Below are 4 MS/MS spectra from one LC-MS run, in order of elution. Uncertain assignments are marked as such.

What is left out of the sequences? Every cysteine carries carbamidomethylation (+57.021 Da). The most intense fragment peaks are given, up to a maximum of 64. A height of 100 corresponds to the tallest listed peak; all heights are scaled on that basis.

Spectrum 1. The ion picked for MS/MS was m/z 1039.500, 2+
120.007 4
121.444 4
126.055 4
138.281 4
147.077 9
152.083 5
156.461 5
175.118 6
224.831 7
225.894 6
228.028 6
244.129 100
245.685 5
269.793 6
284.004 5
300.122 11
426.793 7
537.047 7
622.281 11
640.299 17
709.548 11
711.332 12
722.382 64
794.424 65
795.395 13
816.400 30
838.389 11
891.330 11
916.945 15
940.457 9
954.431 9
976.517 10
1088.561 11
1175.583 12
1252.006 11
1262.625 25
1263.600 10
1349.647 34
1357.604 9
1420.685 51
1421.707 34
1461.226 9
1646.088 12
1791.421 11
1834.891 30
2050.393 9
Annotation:
  147.077 y1
  244.129 y2
  722.382 y7
  1175.583 y12
  1262.625 y13
  1349.647 y14
  1420.685 y15
  916.945 y19 2+
  640.299 b7-H2O
  711.332 b8-H2O
  300.122 internal PDS
Top hit: SGTPDSIASSSSAAHPPGVQPQ 90%
Modified residues: none
Order taken from the database: S1-T3, P4-I7, S11-H15, P16-Q20

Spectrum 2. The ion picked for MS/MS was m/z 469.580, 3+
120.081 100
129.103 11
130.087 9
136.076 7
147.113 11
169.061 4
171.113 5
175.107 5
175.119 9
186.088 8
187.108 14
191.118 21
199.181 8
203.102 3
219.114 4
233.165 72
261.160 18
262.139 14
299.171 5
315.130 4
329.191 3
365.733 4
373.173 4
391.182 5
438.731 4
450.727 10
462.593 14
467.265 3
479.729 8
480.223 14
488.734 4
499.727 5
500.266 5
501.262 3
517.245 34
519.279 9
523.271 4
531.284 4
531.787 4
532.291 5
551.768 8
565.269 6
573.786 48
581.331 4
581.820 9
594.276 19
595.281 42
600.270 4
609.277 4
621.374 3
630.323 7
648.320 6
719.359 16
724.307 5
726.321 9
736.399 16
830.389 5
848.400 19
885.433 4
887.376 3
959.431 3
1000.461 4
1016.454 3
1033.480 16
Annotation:
  147.113 y1
  262.139 y2
  391.182 y3
  519.279 y4
  648.320 y5
  719.359 y6
  848.400 y7
  488.734 y8 2+
  1033.480 y9
  517.245 y9 2+
  573.786 y10 2+
  630.323 y11 2+
  261.160 b2
  129.103 y1-H2O
  130.087 y1-NH3
  373.173 y3-H2O
  501.262 y4-H2O
  830.389 y7-H2O
  959.431 y8-NH3
  479.729 y8-H2O 2+
  480.223 y8-NH3 2+
  1016.454 y9-NH3
  565.269 y10-NH3 2+
  500.266 b9-NH3 2+
  233.165 a2
  171.113 internal LG
  186.088 internal GQ
  299.171 internal LGQ
  315.130 internal GQE
  120.081 Imm-F
Top hit: FLLGQEAEKEDK 99%
Modified residues: none
Order taken from the database: none

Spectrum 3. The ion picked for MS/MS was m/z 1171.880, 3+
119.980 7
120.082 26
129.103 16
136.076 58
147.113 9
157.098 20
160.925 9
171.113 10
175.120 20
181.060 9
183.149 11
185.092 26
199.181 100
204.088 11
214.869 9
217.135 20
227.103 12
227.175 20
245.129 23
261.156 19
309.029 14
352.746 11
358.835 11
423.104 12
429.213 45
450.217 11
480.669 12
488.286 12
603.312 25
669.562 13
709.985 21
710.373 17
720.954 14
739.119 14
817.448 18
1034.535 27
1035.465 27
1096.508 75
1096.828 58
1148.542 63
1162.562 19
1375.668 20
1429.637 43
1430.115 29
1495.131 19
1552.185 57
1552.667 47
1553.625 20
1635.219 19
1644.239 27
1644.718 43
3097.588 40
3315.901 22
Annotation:
  147.113 y1
  261.156 y2
  488.286 y4
  603.312 y5
  817.448 y7
  1148.542 y10
  1375.668 y12
  1430.115 y24 2+
  1552.185 y26 2+
  1644.239 y28 2+
  227.175 b2
  129.103 y1-H2O
  1495.131 y25-NH3 2+
  1635.219 y28-H2O 2+
  199.181 a2
  429.213 internal PSPF
  120.082 Imm-F
Top hit: LIPSPFPEVWHTMDDN[Deamidated]EENLDESTIDNLNK 60% or LIPSPFPEVWHTMDDNEENLDESTIDNLNK as its M+1 isotope 25% or other 15%

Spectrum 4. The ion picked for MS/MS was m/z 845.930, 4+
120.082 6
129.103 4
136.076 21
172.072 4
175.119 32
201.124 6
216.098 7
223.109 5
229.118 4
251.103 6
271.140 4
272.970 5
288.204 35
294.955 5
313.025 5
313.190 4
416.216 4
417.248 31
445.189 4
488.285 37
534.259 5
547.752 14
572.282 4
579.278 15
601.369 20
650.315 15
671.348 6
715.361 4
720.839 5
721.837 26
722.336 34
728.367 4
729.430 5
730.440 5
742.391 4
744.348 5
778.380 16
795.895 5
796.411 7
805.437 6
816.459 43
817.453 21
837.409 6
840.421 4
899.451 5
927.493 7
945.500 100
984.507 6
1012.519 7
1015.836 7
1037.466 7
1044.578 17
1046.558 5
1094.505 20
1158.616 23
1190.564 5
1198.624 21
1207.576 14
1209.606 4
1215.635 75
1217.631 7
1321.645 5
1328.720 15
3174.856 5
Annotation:
  175.119 y1
  288.204 y2
  417.248 y3
  488.285 y4
  601.369 y5
  729.430 y6
  816.459 y7
  945.500 y8
  1044.578 y9
  1158.616 y10
  840.421 b15 2+
  927.493 y8-H2O
  1209.606 b22-NH3 2+
  201.124 internal LS
  216.098 internal SQ
  223.109 internal YS-CO
  229.118 internal VE
  251.103 internal YS
  313.190 internal QLA
  416.216 internal SSQL
  136.076 Imm-Y
  730.440 y6 isotope
Top hit: LTESEARYSSQLSQVQSLITNVESQLAEIR as its M+1 isotope 45% or LTESEARYSSQLSQVQ[Deamidated]SLITNVESQLAEIR 25% or LTESEARYSSQ[Deamidated]LSQVQSLITNVESQLAEIR 10% or LTESEARYSSQLSQ[Deamidated]VQSLITNVESQLAEIR 10%

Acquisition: Sample organism: Homo sapiens. MS2 fragmentation method: HCD.